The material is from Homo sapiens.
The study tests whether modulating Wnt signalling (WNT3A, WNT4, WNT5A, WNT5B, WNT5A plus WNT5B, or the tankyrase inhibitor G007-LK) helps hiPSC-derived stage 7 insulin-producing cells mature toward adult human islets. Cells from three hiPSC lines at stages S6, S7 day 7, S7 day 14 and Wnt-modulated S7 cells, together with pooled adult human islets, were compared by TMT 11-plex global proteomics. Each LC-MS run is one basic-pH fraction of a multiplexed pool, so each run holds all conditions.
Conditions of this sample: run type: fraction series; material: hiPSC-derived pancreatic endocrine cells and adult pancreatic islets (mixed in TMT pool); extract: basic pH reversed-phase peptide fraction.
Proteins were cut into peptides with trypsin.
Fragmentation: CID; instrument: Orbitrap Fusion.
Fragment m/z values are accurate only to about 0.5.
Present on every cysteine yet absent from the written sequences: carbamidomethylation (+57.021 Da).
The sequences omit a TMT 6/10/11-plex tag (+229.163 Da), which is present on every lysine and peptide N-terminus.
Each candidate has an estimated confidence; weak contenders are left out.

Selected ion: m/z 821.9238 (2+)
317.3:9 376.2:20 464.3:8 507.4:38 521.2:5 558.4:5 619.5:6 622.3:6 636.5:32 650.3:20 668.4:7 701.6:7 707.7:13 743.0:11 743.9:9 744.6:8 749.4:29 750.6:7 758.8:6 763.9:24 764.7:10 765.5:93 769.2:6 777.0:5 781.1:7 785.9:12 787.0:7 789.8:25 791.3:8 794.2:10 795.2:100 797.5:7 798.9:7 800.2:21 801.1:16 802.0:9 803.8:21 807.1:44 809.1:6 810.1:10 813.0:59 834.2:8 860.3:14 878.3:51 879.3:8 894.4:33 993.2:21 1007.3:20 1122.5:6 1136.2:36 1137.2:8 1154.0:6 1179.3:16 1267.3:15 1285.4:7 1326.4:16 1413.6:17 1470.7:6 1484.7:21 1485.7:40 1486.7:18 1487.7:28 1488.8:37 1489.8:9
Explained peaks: 317.3 (b1); 376.2 (y1); 464.3 (b2); 507.4 (y2); 521.2 (b3); 622.3 (a4); 636.5 (y3); 650.3 (b4); 749.4 (y4); 750.6 (y4 iso1); 765.5 (b5); 813.0 (precursor-H2O²⁺); 878.3 (y5); 879.3 (y5 iso1); 894.4 (b6); 993.2 (y6); 1007.3 (b7); 1122.5 (y7); 1136.2 (b8); 1137.2 (b8 iso1); 1179.3 (y8); 1267.3 (b9); 1326.4 (y9)
Best candidate: SFGEDEIEMK, confident, 99%
Mods: only the fixed ones; Elemental formula: C66[13C]8H117N13[15N]2O24S; Calculated mass: 1641.8326 Da; Precursor error: +0.3 ppm; Intensity explained: 47%; Order not fixed by the main ion series: none